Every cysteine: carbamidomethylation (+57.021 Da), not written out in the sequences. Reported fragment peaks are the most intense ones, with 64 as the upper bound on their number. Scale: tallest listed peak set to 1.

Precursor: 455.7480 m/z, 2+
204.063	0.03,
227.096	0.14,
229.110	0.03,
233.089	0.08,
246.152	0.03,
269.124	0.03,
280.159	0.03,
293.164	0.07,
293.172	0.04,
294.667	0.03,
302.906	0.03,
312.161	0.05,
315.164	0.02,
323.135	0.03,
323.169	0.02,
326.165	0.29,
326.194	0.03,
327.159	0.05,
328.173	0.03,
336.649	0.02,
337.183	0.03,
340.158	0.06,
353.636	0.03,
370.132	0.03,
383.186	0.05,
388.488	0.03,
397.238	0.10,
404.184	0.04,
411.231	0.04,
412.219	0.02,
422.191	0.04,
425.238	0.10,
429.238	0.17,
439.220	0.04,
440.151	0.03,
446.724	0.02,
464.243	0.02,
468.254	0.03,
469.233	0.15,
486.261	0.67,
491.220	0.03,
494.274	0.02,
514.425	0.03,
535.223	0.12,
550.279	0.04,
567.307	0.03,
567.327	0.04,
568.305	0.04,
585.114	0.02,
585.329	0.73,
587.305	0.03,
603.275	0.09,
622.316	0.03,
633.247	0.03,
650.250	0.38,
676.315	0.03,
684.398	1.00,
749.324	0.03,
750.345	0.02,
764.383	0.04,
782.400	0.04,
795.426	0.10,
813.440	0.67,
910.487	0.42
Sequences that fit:
- PEVVGPNAK [99%]
Modified residues: none
Monoisotopic mass: 909.4920 Da
Precursor mass error: -11.6 ppm
Intensity explained: 72%
Cleavages seen: 6 of 8
Precursor neutral mass: 909.481 Da
Residues whose order the peaks leave open: P6-A8
Peak assignments:
204.063	0.03 <unassigned>,
227.096	0.14 <b2>,
229.110	0.03 <unassigned>,
233.089	0.08 <unassigned>,
246.152	0.03 <unassigned>,
269.124	0.03 <unassigned>,
280.159	0.03 <unassigned>,
293.164	0.07 <unassigned>,
293.172	0.04 <y6++>,
294.667	0.03 <unassigned>,
302.906	0.03 <unassigned>,
312.161	0.05 <unassigned>,
315.164	0.02 <y3-NH3>,
323.135	0.03 <unassigned>,
323.169	0.02 <unassigned>,
326.165	0.29 <b3>,
326.194	0.03 <unassigned>,
327.159	0.05 <unassigned>,
328.173	0.03 <unassigned>,
336.649	0.02 <unassigned>,
337.183	0.03 <unassigned>,
340.158	0.06 <internal-GPNA>,
353.636	0.03 <unassigned>,
370.132	0.03 <unassigned>,
383.186	0.05 <unassigned>,
388.488	0.03 <unassigned>,
397.238	0.10 <a4>,
404.184	0.04 <unassigned>,
411.231	0.04 <y4-H2O>,
412.219	0.02 <y4-NH3>,
422.191	0.04 <unassigned>,
425.238	0.10 <b4>,
429.238	0.17 <y4>,
439.220	0.04 <unassigned>,
440.151	0.03 <unassigned>,
446.724	0.02 <unassigned>,
464.243	0.02 <b5-H2O>,
468.254	0.03 <unassigned>,
469.233	0.15 <y5-NH3>,
486.261	0.67 <y5>,
491.220	0.03 <unassigned>,
494.274	0.02 <unassigned>,
514.425	0.03 <unassigned>,
535.223	0.12 <unassigned>,
550.279	0.04 <unassigned>,
567.307	0.03 <unassigned>,
567.327	0.04 <unassigned>,
568.305	0.04 <y6-NH3>,
585.114	0.02 <unassigned>,
585.329	0.73 <y6>,
587.305	0.03 <unassigned>,
603.275	0.09 <unassigned>,
622.316	0.03 <unassigned>,
633.247	0.03 <unassigned>,
650.250	0.38 <unassigned>,
676.315	0.03 <b7-NH3>,
684.398	1.00 <y7>,
749.324	0.03 <unassigned>,
750.345	0.02 <unassigned>,
764.383	0.04 <b8>,
782.400	0.04 <unassigned>,
795.426	0.10 <y8-H2O>,
813.440	0.67 <y8>,
910.487	0.42 <precursor>

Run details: The protein sample was treated with trypsin for digestion.